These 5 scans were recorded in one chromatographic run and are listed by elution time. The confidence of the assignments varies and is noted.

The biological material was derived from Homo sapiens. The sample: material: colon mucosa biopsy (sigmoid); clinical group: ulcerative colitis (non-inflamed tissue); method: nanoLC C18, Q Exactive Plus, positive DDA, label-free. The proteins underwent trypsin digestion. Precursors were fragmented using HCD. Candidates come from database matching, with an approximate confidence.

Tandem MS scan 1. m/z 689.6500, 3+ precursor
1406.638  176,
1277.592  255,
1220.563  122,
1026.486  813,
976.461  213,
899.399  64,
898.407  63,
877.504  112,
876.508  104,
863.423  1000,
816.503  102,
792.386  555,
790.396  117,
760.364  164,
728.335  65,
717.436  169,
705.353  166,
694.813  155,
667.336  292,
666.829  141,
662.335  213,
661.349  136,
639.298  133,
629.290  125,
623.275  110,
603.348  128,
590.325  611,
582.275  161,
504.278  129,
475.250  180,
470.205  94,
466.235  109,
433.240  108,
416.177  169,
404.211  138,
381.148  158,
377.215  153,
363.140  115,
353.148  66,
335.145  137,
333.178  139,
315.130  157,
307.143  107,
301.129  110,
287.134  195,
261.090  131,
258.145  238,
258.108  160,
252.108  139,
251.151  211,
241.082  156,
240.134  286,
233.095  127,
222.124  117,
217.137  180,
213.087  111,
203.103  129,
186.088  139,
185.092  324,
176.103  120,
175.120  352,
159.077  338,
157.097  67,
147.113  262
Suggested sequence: TGQEMIEGGHYASDNVTTR via the M+1 peak
Est. probability: 0.90
Modified residues: none
Backbone bonds with an ion: 15 of 18
Precursor neutral mass: 2065.928 Da (M+1 peak)
Order not fixed by the main ion series: T1-G2, N15-V16
Assigned peaks:
y(8)+: 863.423
y(9)+: 1026.486
y(5)+: 590.325
y(7)+: 792.386
y(1)+: 175.120
b(2)+: 159.077
int(TT-H2O): 185.092
y(12)+: 1277.592
b(3)+: 287.134
y(13)+: 1406.638
b(4)+: 416.177
y(6)+: 705.353
y(14)++: 760.364
y(10)++: 582.275
int(QE): 258.108
int(GQE): 315.130
y(13)-H2O++: 694.813
y(3)+: 377.215
int(GGH): 252.108
int(GQ): 186.088
y(12)++: 639.298
int(EM): 261.090
int(TT): 203.103
int(EM-CO): 233.095
y(11)+: 1220.563
int(HY): 301.129

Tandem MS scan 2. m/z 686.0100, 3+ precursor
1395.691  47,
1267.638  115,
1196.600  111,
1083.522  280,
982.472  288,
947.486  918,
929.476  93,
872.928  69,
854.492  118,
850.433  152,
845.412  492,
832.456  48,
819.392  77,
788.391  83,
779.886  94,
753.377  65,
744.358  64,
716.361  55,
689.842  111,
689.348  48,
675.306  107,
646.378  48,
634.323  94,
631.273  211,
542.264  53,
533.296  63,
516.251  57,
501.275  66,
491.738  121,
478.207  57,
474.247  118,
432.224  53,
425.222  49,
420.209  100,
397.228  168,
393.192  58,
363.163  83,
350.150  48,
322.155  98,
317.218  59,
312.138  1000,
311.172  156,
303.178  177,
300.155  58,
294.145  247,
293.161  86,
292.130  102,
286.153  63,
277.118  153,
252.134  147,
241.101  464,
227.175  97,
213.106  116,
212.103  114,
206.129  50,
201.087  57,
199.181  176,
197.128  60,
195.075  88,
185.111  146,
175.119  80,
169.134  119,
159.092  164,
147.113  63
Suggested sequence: NPVWYQALTHGLNEEQR via the M+1 peak
Est. probability: 0.90
Modified residues: none
Backbone bonds with an ion: 13 of 16
Precursor neutral mass: 2055.008 Da (M+1 peak)
Order not fixed by the main ion series: N1-P2, Q6-A7, N13-E14
Assigned peaks:
y(7)+: 845.412
y(8)+: 982.472
y(9)+: 1083.522
b(3)-NH3+: 294.145
y(2)+: 303.178
Imm-W: 159.092
b(3)+: 311.172
y(8)++: 491.738
b(11)+: 1267.638
b(2)+: 212.103
y(10)+: 1196.600
y(12)-NH3++: 689.842
y(5)+: 675.306
b(11)++: 634.323
y(13)++: 779.886
b(2)-NH3+: 195.075
b(3)-H2O+: 293.161
y(6)+: 788.391
y(1)+: 175.119
y(14)++: 872.928
y(2)-NH3+: 286.153
int(WYQ): 478.207
y(9)++: 542.264
y(3)+: 432.224
y(12)-H2O++: 689.348
y(12)+: 1395.691

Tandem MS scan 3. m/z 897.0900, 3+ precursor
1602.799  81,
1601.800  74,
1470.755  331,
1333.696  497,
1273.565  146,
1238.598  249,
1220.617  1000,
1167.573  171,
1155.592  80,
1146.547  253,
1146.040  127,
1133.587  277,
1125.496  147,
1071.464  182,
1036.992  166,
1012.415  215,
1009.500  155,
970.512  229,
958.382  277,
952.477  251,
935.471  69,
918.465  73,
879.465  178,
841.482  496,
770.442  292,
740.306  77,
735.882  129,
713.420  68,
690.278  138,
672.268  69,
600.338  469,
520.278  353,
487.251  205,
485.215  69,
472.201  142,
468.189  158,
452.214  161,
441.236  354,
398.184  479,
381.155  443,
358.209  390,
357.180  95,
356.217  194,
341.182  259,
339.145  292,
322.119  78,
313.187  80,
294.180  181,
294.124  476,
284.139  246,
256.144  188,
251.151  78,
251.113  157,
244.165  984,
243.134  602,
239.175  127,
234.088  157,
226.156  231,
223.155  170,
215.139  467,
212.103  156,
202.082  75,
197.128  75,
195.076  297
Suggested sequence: NPWSMDENLMHISYEAGILENPK via the M+1 peak
Est. probability: 0.90
Modified residues: none
Backbone bonds with an ion: 17 of 22
Precursor neutral mass: 2688.248 Da (M+1 peak)
Order not fixed by the main ion series: N1-P2, D6-L9, P22-K23
Assigned peaks:
y(11)+: 1220.617
y(2)+: 244.165
int(LE): 243.134
y(12)+: 1333.696
y(8)+: 841.482
b(3)+: 398.184
y(5)+: 600.338
int(LE-CO): 215.139
b(3)-NH3+: 381.155
y(3)+: 358.209
y(13)+: 1470.755
b(2)-NH3+: 195.076
y(7)+: 770.442
y(10)+: 1133.587
y(3)-NH3+: 341.182
y(20)++ 13C: 1146.547
int(PW): 284.139
y(2)-H2O+: 226.156
y(9)+: 970.512
y(4)+: 487.251
int(ILE): 356.217
int(PW-CO): 256.144
int(HI-CO): 223.155
y(18)++: 1036.992
b(4)-NH3+: 468.189
b(2)+: 212.103
int(DENL): 472.201
y(13)++: 735.882
y(20)++: 1146.040
int(ENL): 357.180
y(14)+ 13C: 1602.799
int(HI): 251.151
y(14)+: 1601.800
b(4)+: 485.215
y(6)+: 713.420

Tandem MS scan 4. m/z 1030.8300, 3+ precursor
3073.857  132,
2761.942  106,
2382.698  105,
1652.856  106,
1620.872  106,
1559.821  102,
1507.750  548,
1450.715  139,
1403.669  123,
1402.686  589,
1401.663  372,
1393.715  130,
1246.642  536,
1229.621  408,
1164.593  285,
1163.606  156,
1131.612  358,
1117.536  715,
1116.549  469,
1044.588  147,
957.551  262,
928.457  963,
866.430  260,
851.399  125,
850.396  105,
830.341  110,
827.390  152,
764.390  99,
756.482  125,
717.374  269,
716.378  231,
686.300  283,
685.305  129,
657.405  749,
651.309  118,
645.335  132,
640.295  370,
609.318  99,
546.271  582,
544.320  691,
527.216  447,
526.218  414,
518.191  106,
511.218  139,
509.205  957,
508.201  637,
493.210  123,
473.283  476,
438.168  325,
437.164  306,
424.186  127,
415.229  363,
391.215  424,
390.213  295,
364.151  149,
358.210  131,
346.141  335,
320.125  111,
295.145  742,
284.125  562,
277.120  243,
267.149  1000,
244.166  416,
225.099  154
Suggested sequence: AQ(+0.98)GPDGGLTASTYSYLGGFDSSSNVLAGQLR
Est. probability: 0.50
Competing matches: AQGPDGGLTASTYSYLGGFDSSSNVLAGQLR via the M+1 peak (confidence 0.35)
Precursor neutral mass: 3089.468 Da
Assigned peaks, taking the likeliest candidate:
b(6)-H2O+: 509.205
y(6)+: 657.405
y(5)+: 544.320
int(Q(+0.98)GP): 284.125
y(15)+: 1507.750
y(12)+: 1246.642
y(4)+: 473.283
b(6)+: 527.216
y(12)-NH3+: 1229.621
y(11)+: 1131.612
y(9)+: 957.551
y(10)+: 1044.588
y(14)+: 1450.715
y(13)+: 1393.715
y(7)+: 756.482
b(10)-H2O+: 851.399
int(GFD): 320.125

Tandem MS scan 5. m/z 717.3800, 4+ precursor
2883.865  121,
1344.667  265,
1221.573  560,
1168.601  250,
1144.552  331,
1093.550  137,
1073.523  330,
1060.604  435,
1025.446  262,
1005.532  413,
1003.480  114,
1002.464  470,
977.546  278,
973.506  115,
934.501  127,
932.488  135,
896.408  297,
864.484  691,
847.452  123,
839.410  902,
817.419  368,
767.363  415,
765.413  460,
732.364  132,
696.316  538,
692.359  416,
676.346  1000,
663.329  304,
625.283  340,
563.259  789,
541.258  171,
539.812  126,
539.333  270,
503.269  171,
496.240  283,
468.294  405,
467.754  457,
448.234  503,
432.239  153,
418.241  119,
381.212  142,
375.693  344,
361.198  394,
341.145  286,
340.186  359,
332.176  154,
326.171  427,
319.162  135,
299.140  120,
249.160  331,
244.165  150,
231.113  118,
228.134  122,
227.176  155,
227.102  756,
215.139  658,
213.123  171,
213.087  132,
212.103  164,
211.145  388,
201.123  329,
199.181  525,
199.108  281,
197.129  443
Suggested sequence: LPIPESQVITINPELPVEEAAEDYAK via the M+1 peak
Est. probability: 0.85
Modified residues: none
Backbone bonds with an ion: 11 of 25
Precursor neutral mass: 2865.491 Da (M+1 peak)
Order not fixed by the main ion series: L1-P2, I3-Q7, I9-L15, P16-V17, Y24-K26
Assigned peaks:
b(8)+: 864.484
y(11)+: 1221.573
y(6)+: 696.316
b(7)+: 765.413
b(10)-H2O+: 1060.604
int(PVE): 326.171
y(7)+: 767.363
b(2)+: 211.145
int(IPE): 340.186
y(5)+: 625.283
y(2)-NH3+: 201.123
y(8)+: 896.408
int(NPE): 341.145
y(4)+: 496.240
y(9)+: 1025.446
int(PESQV): 541.258
y(3)+: 381.212
b(8)-NH3+: 847.452